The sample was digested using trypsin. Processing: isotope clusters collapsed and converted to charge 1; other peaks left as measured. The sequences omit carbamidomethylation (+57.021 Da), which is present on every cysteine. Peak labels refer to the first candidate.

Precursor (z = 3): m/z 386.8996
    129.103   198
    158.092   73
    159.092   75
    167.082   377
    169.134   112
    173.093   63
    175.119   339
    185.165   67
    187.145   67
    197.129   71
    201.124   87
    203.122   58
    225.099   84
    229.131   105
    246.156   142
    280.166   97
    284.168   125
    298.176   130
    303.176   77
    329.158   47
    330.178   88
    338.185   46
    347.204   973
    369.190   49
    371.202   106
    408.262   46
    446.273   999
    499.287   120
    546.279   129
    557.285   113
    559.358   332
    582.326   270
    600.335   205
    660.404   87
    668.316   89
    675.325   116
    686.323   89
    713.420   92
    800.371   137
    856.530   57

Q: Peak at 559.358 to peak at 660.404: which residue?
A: The observed gap, 101.046, agrees with the residue mass of threonine (T), 101.048.

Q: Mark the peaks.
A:
158.09 y1-NH3
169.13 internal PV-CO
173.09 internal TA
175.12 y1
197.13 internal PV
201.12 internal VT
229.13 y2-NH3
246.16 y2
280.17 internal PVT-H2O
298.18 internal PVT
330.18 y3-NH3
347.20 y3
446.27 y4
499.29 b5
559.36 y5
582.33 b6-H2O
600.34 b6
660.40 y6
713.42 b7
856.53 y8

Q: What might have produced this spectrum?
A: {"SSKPVTLVTAR": 0.99}